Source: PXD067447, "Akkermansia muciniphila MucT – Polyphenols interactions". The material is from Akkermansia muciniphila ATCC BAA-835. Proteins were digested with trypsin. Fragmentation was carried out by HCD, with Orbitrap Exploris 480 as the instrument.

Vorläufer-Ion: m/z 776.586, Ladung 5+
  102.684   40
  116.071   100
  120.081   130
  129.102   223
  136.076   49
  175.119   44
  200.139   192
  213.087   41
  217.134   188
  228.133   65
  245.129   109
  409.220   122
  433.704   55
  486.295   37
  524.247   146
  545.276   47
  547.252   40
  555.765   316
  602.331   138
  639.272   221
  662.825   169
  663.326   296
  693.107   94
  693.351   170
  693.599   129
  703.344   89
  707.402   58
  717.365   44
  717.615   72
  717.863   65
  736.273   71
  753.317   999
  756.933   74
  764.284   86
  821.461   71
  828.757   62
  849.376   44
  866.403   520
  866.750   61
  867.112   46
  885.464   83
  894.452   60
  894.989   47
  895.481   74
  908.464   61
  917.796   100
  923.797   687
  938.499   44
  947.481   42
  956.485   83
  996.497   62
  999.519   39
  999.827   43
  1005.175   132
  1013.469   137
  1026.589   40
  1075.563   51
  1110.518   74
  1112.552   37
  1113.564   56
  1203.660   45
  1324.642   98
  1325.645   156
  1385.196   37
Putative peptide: MGVKEGTPFKKPIVEFSYKDDSLGDPFINDDYAR
Posterior probability: 0.99
Mods: none
Matched intensity: 66%
Bonds covered: 19 of 33
From protein: Phosphoribosylaminoimidazole-succinocarboxamide synthase (purC, B2UP00)
Protein positions: 102-135
Observed mass: 3877.894 Da
Identified fragments: 120.08 = immonium F, 136.08 = immonium Y, 175.12 = y1, 200.14 = int(IN-28), 213.09 = int(DP), 217.13 = int(PF-28), 228.13 = int(IN), 245.13 = int(PF), 409.22 = y3, 433.70 = y7^2, 524.25 = y4, 545.28 = b5, 547.25 = y9-17^2, 555.77 = y9^2, 602.33 = b11^2, 639.27 = y5, 703.34 = b7, 707.40 = b13^2, 753.32 = y6, 756.93 = b14^2, 821.46 = b15^2, 828.76 = b22^3, 849.38 = y7-17, 866.40 = y7, 885.46 = b24^3, 894.99 = b16^2, 923.80 = b25^3, 938.50 = b17^2, 1005.18 = b27^3, 1013.47 = y8, 1075.56 = b10, 1110.52 = y9, 1203.66 = b11, 1385.20 = b25^2